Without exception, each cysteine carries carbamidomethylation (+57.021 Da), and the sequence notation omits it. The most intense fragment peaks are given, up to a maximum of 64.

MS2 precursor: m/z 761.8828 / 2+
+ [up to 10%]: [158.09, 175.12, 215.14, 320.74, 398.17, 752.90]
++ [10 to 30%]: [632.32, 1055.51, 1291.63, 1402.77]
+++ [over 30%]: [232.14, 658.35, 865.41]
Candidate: (-17.03)-QSRLPQGDPITDGR
Assignment confidence: fairly high
Calculated mass: 1521.7536 Da; Mass error: -1.7 ppm; Matched intensity: 90%; Bond coverage: 4 of 13; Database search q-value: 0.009; Neutral mass: 1521.751 Da
Labelled peaks: 865.41 (b8), 658.35 (y6), 232.14 (y2), 1291.63 (b12), 1055.51 (y10), 398.17 (int. PQGD), 175.12 (y1), 215.14 (int. IT), 158.09 (y1-17)

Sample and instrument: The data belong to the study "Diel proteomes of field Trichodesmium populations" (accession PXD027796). Cleaved with trypsin. Tandem mass spectra were obtained on Q Exactive HF.